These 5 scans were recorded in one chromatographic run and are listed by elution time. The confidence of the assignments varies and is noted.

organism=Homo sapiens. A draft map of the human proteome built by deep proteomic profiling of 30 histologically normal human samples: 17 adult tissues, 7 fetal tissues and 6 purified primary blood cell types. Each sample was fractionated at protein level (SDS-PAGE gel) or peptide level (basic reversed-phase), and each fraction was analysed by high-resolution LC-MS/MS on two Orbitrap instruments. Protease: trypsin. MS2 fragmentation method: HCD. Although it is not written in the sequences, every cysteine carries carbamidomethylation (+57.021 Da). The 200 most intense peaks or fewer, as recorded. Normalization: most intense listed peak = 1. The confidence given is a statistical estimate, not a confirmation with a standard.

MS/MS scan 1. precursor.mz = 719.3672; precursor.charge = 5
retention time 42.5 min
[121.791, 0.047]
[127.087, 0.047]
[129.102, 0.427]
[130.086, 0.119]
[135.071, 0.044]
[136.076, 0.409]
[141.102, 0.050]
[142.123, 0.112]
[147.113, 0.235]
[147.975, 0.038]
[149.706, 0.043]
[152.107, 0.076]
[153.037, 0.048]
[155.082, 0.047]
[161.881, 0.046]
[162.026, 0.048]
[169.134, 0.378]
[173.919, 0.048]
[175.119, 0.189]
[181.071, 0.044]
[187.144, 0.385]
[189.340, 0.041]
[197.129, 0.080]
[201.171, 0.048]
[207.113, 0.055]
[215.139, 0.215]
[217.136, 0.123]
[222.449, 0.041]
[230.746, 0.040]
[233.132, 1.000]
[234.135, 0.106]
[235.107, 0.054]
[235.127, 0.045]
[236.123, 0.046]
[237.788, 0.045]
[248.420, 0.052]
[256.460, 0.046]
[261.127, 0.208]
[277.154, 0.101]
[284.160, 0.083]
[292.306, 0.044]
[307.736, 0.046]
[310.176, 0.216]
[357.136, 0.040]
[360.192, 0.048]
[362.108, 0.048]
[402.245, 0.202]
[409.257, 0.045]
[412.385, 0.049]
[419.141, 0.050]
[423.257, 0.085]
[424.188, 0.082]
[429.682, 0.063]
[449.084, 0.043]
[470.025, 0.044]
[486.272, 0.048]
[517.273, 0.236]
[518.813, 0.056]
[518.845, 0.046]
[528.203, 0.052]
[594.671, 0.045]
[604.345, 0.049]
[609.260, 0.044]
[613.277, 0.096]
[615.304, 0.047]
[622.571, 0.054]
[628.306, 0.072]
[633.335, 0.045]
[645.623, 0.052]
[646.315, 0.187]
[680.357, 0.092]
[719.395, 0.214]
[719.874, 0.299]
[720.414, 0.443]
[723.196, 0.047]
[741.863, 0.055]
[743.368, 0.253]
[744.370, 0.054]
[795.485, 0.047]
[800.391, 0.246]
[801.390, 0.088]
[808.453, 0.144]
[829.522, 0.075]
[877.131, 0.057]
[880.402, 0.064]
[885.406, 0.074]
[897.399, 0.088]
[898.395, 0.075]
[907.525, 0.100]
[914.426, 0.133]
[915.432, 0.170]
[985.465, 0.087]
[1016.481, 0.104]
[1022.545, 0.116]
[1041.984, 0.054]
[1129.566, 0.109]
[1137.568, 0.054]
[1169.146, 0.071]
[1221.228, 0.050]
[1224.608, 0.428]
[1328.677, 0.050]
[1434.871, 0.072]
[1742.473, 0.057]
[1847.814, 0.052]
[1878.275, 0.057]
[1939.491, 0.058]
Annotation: y1 at 175.119; y3 at 402.245; y4 at 517.273; y5 at 646.315; y6 at 743.368; y7 at 800.391; y8 at 914.426; y9 at 985.465; b2 at 261.127; b3 at 424.188; y5-H2O at 628.306; y8-NH3 at 897.399; b2-CH4SO at 197.129; b3-CH4SO at 360.192; a2 at 233.132; immonium Y at 136.076; a2+i at 234.135; y6+i at 744.370; y7+i at 801.390; y8-NH3+i at 898.395
Shortlist:
1) M[Oxidation]IYASSKDAIKKKFQGIKHECQANGPEDLNR (90%)
Taxon: Homo sapiens

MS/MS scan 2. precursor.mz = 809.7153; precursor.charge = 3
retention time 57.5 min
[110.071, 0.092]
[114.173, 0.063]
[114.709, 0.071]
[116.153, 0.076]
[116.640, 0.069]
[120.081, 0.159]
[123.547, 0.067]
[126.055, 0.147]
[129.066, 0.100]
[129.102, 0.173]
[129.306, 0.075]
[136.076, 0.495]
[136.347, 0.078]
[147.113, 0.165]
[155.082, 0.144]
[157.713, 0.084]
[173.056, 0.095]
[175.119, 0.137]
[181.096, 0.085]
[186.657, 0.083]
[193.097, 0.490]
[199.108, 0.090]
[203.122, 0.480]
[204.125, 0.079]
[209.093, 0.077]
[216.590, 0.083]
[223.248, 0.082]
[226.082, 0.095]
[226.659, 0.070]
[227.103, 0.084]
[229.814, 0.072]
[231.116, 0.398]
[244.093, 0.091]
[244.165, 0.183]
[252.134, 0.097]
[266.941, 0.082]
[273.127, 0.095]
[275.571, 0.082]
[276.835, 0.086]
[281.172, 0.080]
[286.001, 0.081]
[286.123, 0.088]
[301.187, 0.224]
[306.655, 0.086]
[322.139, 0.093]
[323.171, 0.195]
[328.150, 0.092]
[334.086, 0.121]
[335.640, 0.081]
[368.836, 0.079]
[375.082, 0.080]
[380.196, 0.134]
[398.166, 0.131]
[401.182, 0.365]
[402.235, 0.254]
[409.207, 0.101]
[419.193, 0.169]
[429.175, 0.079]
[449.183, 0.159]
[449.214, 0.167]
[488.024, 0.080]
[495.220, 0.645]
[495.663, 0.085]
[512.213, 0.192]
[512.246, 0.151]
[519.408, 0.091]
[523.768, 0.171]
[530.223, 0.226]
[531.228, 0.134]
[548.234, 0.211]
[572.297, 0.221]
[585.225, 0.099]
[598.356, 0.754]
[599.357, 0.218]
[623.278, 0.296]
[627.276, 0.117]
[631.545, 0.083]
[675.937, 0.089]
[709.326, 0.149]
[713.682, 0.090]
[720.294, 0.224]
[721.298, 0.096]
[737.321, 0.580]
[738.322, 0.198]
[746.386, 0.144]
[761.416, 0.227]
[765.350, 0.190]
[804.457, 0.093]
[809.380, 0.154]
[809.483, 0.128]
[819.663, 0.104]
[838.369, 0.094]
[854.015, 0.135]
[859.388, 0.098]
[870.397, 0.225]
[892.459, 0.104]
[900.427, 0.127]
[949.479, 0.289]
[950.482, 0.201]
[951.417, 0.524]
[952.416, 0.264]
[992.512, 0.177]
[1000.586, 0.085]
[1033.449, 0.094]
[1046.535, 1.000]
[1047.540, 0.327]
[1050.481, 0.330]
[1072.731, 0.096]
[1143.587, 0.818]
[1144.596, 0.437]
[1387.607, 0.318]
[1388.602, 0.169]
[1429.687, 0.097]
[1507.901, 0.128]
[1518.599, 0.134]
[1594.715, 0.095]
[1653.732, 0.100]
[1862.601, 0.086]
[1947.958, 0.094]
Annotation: y1 at 147.113; y2 at 244.165; y3 at 301.187; y4 at 402.235; y6 at 598.356; y7 at 761.416; y8 at 892.459; y9 at 949.479; y10 at 1046.535; y10²⁺ at 523.768; y11 at 1143.587; y11²⁺ at 572.297; b2 at 227.103; b5 at 548.234; b9 at 870.397; y1-H2O at 129.102; b2-H2O at 209.093; b4-H2O at 429.175; b5-H2O at 530.223; b6-H2O at 627.276; a2 at 199.108; internal PPG at 252.134; internal PGM at 286.123; internal GYT at 322.139; internal PPGA at 323.171; internal PGYT at 419.193; internal PGMY at 449.183; immonium Y at 136.076; b5-H2O+i at 531.228; y6+i at 599.357; y9+i at 950.482; y10+i at 1047.540; y11+i at 1144.596
Shortlist:
1) EPGYTPPGAGNQN[Deamidated]PPGMYPVTGPK (35%)
2) EPGYTPPGAGN[Deamidated]QNPPGMYPVTGPK (35%)
3) EPGYTPPGAGNQ[Deamidated]NPPGMYPVTGPK (20%)
4) EPGYTPPGAGNQNPPGMYPVTGPK isolated at M+1 (5%)
Taxon: Homo sapiens

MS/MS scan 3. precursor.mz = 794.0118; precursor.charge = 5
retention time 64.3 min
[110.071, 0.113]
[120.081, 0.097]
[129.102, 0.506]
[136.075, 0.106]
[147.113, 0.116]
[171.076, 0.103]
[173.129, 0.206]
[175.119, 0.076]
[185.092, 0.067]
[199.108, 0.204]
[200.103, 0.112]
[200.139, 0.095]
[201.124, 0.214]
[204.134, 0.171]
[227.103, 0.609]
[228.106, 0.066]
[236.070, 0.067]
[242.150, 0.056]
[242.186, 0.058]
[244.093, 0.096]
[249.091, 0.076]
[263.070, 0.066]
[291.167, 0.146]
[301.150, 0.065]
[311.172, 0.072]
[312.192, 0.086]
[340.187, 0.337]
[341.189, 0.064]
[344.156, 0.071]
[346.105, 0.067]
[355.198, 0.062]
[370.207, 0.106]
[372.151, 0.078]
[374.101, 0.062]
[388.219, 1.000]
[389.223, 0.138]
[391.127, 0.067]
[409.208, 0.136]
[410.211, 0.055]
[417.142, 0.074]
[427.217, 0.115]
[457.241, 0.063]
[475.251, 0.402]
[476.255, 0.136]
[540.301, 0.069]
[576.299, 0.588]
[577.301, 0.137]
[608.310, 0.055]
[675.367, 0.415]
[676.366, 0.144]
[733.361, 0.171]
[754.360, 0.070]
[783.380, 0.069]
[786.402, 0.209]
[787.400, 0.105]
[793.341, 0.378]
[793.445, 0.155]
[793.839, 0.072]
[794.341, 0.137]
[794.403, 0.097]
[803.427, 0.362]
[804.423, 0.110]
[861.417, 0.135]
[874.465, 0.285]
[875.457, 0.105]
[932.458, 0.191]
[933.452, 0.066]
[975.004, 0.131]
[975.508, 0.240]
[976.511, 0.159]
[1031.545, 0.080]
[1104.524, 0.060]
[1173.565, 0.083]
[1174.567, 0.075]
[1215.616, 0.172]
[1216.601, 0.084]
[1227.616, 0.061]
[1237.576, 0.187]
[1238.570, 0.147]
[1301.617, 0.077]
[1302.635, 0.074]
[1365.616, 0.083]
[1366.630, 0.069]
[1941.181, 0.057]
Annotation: y1 at 147.113; y2 at 204.134; y3 at 291.167; y4 at 388.219; y5 at 475.251; y6 at 576.299; y7 at 675.367; y8 at 803.427; y9 at 874.465; y10 at 975.508; y12 at 1237.576; y13 at 1365.616; y15²⁺ at 783.380; b14²⁺ at 754.360; b18²⁺ at 975.004; b19²⁺ at 1031.545; y1-H2O at 129.102; y4-H2O at 370.207; y5-H2O at 457.241; y8-NH3 at 786.402; y11-H2O at 1104.524; internal LS-CO at 173.129; internal PS at 185.092; internal PE-CO at 199.108; internal AQ at 200.103; internal LS at 201.124; internal PE at 227.103; internal IQ at 242.150; internal LK at 242.186; internal QD at 244.093; internal M[Oxidation]T at 249.091; internal DM[Oxidation] at 263.070; internal TAQ at 301.150; internal IPE at 340.187; internal APSV at 355.198; internal QDM[Oxidation] at 391.127; internal PEIS at 427.217; internal PEISI at 540.301; immonium H at 110.071; internal PE+i at 228.106; internal IPE+i at 341.189; y4+i at 389.223; y5+i at 476.255; y6+i at 577.301; y7+i at 676.366; y8-NH3+i at 787.400; y10+i at 976.511; y12+i at 1238.570; y13+i at 1366.630
Shortlist:
1) RRAPSVANVGSHCDLSLKIPEISIQDM[Oxidation]TAQVTSPSGK (90%)
Taxon: Homo sapiens

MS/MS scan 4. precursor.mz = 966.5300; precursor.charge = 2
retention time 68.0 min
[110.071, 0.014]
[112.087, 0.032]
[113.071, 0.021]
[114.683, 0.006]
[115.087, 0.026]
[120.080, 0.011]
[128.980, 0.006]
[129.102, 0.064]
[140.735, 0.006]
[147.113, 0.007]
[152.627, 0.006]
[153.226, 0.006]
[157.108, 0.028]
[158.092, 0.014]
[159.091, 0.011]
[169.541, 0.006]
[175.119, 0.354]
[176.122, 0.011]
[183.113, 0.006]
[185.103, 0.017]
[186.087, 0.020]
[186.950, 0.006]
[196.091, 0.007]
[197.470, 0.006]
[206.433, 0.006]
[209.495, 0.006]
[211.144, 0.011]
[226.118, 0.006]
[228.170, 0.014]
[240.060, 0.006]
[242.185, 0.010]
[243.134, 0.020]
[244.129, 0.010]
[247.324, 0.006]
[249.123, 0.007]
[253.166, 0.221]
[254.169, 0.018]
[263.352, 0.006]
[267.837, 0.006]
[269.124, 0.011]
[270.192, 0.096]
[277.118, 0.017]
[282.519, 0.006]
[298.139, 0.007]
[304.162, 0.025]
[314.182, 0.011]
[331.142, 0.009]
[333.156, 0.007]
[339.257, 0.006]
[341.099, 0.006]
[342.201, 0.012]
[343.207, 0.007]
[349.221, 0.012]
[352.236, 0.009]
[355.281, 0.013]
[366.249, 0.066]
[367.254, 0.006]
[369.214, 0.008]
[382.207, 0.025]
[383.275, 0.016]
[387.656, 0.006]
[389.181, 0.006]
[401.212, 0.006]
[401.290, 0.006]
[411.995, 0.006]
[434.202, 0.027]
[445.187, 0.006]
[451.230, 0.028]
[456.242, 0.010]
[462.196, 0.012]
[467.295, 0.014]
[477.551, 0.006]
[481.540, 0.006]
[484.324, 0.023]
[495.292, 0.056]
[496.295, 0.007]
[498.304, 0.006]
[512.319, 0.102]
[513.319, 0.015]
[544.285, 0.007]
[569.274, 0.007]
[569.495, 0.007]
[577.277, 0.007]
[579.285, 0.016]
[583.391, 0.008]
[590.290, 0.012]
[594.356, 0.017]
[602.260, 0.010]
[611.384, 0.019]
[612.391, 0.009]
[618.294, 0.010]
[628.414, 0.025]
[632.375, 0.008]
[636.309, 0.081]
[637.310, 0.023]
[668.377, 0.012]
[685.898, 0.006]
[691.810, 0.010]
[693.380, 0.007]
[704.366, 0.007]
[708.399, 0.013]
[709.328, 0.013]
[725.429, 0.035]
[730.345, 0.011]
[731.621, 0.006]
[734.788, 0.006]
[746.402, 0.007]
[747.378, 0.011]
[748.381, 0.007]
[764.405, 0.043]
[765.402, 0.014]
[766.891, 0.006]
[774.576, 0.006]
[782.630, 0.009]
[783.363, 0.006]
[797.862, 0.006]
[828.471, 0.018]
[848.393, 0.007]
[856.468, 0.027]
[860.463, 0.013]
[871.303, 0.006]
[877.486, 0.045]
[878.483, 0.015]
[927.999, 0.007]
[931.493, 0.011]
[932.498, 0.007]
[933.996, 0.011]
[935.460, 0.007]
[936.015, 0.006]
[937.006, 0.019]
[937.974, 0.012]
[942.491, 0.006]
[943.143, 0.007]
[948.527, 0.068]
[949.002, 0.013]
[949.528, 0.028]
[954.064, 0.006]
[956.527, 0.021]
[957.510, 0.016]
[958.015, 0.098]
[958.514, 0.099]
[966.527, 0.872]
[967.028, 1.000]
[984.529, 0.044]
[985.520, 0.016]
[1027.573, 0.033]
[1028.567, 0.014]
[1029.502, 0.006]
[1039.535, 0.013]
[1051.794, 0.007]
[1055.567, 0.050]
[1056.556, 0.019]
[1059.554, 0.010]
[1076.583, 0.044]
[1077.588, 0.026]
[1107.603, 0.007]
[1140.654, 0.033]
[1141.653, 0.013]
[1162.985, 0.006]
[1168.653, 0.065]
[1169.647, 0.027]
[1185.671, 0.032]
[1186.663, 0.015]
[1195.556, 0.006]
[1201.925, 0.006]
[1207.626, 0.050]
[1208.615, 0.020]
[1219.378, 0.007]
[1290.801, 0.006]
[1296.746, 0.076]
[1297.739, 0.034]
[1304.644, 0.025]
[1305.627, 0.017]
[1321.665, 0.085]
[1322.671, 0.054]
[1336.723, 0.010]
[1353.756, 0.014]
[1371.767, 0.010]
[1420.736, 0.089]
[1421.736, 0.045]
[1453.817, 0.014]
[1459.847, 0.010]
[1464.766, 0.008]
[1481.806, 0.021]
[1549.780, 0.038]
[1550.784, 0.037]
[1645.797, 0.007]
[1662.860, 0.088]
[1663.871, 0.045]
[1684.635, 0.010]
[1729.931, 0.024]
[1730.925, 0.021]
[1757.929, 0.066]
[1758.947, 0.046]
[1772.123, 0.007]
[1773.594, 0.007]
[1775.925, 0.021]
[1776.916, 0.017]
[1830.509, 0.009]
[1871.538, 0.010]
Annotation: y1 at 175.119; y2 at 304.162; y3 at 451.230; y4 at 579.285; y5 at 636.309; y6 at 764.405; y7 at 877.486; y8 at 948.527; y9 at 1076.583; y10 at 1207.626; y11 at 1321.665; y12 at 1420.736; y13 at 1549.780; y14 at 1662.860; b2 at 270.192; b3 at 383.275; b4 at 512.319; b5 at 611.384; b6 at 725.429; b7 at 856.468; b8 at 984.529; b9 at 1055.567; b10 at 1168.653; b11 at 1296.746; b12 at 1353.756; b15 at 1757.929; y1-H2O at 157.108; y1-NH3 at 158.092; y3-NH3 at 434.202; y5-H2O at 618.294; y6-NH3 at 747.378; y7-NH3 at 860.463; y8-NH3 at 931.493; y9-NH3 at 1059.554; y11-NH3 at 1304.644; b2-NH3 at 253.166; b3-NH3 at 366.249; b4-NH3 at 495.292; b5-NH3 at 594.356; b6-NH3 at 708.399; b12-H2O²⁺ at 668.377; a3 at 355.281; a4 at 484.324; a5 at 583.391; a7 at 828.471; a9 at 1027.573; a10 at 1140.654; a15 at 1729.931; precursor-NH3²⁺ at 958.015; precursor²⁺ at 966.527; internal GQ at 186.087; internal LK at 242.185; internal LE at 243.134; internal FE-CO at 249.123; internal FE at 277.118; internal KGQ at 314.182; internal MQA at 331.142; internal GQF at 333.156; internal LEV at 342.201; internal NMQA at 445.187; internal LEVN at 456.242; internal GQFE at 462.196; internal RLEV at 498.304; immonium R-NH3 at 112.087; immonium F at 120.080; y1+i at 176.122; b2-NH3+i at 254.169; b3-NH3+i at 367.254; b4-NH3+i at 496.295; b4+i at 513.319; b5+i at 612.391; y5+i at 637.310; y6-NH3+i at 748.381; y6+i at 765.402; y7+i at 878.483; y8-NH3+i at 932.498; y8+i at 949.528; precursor-NH3²⁺+i at 958.514; precursor²⁺+i at 967.028; a9+i at 1028.567; y9+i at 1077.588; a10+i at 1141.653; b10+i at 1169.647; b11+i at 1297.739; y11+i at 1322.671; y12+i at 1421.736; y13+i at 1550.784; y14+i at 1663.871; a15+i at 1730.925; b15+i at 1758.947
Shortlist:
1) LRLEVNMQALKGQFER (99%)
Taxon: Homo sapiens

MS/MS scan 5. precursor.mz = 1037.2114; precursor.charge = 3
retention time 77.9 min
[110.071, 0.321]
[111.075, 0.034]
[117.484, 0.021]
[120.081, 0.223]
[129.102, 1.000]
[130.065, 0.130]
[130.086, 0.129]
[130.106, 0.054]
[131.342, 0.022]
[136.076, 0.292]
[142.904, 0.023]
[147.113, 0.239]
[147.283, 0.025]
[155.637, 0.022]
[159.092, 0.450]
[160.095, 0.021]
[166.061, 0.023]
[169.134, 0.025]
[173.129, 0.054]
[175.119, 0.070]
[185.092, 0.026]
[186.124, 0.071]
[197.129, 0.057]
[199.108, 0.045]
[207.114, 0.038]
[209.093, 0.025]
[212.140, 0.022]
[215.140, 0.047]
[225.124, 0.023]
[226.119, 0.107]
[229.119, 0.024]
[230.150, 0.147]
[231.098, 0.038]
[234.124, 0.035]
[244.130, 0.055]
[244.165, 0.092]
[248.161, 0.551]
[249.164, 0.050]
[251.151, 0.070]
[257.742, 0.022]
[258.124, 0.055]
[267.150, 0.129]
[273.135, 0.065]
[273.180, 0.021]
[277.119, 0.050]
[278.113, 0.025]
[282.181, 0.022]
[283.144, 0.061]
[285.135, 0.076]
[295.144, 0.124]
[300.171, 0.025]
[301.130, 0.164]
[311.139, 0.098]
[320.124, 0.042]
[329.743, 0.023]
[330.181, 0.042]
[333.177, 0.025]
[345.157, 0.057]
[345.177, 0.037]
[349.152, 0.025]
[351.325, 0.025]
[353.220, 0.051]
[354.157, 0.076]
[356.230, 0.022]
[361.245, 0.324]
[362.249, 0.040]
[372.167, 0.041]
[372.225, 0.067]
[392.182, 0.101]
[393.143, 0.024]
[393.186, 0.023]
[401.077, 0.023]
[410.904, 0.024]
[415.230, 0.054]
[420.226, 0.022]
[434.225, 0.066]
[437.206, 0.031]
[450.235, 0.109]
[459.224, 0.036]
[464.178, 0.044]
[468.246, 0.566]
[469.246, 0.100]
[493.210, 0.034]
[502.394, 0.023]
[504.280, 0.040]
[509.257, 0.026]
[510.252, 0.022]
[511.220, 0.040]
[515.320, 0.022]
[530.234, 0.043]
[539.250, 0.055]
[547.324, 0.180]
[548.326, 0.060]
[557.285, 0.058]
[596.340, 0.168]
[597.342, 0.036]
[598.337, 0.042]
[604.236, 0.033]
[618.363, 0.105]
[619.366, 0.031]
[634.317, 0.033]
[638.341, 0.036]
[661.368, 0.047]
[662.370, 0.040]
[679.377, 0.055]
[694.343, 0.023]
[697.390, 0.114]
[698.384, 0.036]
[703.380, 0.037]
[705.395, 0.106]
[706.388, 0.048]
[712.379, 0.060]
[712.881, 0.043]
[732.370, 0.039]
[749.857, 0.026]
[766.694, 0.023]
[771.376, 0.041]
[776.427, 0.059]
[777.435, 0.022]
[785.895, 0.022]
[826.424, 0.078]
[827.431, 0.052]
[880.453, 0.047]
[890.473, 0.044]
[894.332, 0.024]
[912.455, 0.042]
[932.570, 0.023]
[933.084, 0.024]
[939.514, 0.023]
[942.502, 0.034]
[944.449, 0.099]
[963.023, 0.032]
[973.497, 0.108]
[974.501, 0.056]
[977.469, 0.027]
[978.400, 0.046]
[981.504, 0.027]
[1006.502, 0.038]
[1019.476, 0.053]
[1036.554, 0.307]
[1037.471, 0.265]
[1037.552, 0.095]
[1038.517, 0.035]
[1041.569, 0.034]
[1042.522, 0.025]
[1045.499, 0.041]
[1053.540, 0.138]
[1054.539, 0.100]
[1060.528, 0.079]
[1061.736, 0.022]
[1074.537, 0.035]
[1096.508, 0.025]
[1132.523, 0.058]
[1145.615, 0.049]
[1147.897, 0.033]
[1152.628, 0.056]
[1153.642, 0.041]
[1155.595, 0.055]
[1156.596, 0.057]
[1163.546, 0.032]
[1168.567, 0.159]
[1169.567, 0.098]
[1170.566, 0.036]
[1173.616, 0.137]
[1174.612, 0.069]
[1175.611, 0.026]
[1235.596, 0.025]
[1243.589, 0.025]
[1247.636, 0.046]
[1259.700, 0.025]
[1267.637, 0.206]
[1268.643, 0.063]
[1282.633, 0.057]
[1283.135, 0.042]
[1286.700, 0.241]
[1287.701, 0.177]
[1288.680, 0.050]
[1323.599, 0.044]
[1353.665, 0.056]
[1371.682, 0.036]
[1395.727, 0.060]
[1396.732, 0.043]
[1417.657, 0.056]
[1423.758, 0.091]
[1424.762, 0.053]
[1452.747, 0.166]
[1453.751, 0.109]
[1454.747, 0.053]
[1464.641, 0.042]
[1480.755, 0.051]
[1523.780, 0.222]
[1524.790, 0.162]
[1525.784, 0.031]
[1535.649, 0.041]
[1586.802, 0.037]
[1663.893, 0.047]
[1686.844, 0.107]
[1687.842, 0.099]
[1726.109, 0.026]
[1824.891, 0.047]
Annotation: y1 at 147.113; y2 at 248.161; y3 at 361.245; y4 at 547.324; y5 at 618.363; y6 at 705.395; y7 at 776.427; y8 at 890.473; y9 at 1053.540; y10 at 1168.567; y11 at 1267.637; y11²⁺ at 634.317; y12 at 1395.727; y13 at 1452.747; y14 at 1523.780; y15 at 1686.844; y16²⁺ at 912.455; b2 at 225.124; b3 at 353.220; b4 at 468.246; b5 at 596.340; b6 at 697.390; b7 at 826.424; b8 at 973.497; b9 at 1060.528; b10 at 1173.616; b11 at 1286.700; b12 at 1423.758; b12²⁺ at 712.379; b13 at 1586.802; y1-H2O at 129.102; y1-NH3 at 130.086; y2-H2O at 230.150; b2-H2O at 207.114; b4-H2O at 450.235; b6-H2O at 679.377; b9-H2O at 1042.522; b10-H2O at 1155.595; b10-NH3 at 1156.596; b12-H2O²⁺ at 703.380; b17-NH3²⁺ at 963.023; a2 at 197.129; a10 at 1145.615; internal GK at 186.124; internal LT at 215.140; internal TE at 231.098; internal KD at 244.130; internal IH at 251.151; internal AW at 258.124; internal HY-CO at 273.135; internal EF at 277.119; internal YN at 278.113; internal WL at 300.171; internal HY at 301.130; internal SAW at 345.157; internal DKT at 345.177; internal YNA at 349.152; internal AGKV at 356.230; internal HYA at 372.167; internal KDK at 372.225; internal DYN at 393.143; internal YAGK at 420.226; internal DYNA at 464.178; immonium H at 110.071; immonium F at 120.081; immonium Y at 136.076; immonium W at 159.092; immonium H+i at 111.075; y1-H2O+i at 130.106; immonium W+i at 160.095; y2+i at 249.164; y3+i at 362.249; b4+i at 469.246; y4+i at 548.326; b5+i at 597.342; y5+i at 619.366; b12²⁺+i at 712.881; y7+i at 777.435; b7+i at 827.431; b8+i at 974.501; y9+i at 1054.539; y10+i at 1169.567; y10+2i at 1170.566; b10+i at 1174.612; b10+2i at 1175.611; y11+i at 1268.643; b11+i at 1287.701; y12+i at 1396.732; b12+i at 1424.762; y13+i at 1453.751; y13+2i at 1454.747; y14+i at 1524.790; y14+2i at 1525.784; y15+i at 1687.842
Shortlist:
1) [Gln->pyro-Glu]-QLKDKTEFSIIHYAGKVDYNASAWLTK (99%)
Taxon: Homo sapiens